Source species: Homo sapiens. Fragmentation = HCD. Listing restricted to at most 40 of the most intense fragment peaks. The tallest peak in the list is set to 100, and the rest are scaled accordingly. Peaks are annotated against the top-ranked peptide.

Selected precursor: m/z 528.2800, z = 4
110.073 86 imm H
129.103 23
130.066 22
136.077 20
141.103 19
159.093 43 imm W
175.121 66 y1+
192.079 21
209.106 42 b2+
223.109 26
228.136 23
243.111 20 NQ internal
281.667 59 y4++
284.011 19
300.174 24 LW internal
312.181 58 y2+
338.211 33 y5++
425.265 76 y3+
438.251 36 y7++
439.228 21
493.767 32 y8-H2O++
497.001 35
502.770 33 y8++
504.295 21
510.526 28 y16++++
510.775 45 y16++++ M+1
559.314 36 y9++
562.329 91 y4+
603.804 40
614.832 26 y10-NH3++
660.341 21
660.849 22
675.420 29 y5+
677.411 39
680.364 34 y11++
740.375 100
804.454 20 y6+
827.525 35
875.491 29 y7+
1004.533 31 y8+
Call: AHDKLWNQLEAEIHLHR (90%)
Monoisotopic mass: 2109.0868 Da
Error: +1.9 ppm
Matched intensity: 66%
Source protein: Golgi-associated PDZ and coiled-coil motif-containing protein (GOPC, Q9HD26)
Species: Homo sapiens
Residues whose order the peaks leave open: D3-W6, N7-Q8